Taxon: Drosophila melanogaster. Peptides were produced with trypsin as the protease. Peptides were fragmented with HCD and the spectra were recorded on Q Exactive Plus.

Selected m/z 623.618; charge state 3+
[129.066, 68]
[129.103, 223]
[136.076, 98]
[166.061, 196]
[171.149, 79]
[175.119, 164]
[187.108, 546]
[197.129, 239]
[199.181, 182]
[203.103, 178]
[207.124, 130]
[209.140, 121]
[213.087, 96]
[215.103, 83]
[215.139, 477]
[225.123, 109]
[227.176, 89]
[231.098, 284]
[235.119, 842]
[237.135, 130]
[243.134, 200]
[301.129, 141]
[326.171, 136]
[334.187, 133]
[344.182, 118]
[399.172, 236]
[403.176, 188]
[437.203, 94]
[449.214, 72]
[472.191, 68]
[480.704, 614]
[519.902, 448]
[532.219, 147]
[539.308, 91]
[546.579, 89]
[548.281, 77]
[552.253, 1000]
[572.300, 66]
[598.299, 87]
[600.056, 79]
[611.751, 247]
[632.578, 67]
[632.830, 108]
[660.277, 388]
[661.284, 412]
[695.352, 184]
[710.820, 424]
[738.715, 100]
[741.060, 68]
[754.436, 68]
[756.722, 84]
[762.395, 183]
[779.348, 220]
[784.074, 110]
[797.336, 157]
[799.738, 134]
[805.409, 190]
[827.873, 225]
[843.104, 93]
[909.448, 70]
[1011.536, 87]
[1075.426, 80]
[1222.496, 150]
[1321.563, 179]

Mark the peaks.
imm Y 136.076
y1 175.119
a2 187.108
b2 215.103
internal VPH 334.187
y5 2+ 399.172
y2 403.176
b4 449.214
y6-NH3 2+ 472.191
y6 2+ 480.704
y11 3+ 519.902
y3 532.219
b5 548.281
y12 3+ 552.253
y8 2+ 611.751
y4 660.277
y9 2+ 661.284
internal PHVVFD 695.352
y10 2+ 710.820
y11 2+ 779.348
y5 797.336
y12 2+ 827.873
b8 909.448
y7 1075.426
y8 1222.496
y9 1321.563

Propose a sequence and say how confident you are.
DVPHVVFDYHQEC[Nethylmaleimide]R
Est. probability: 99%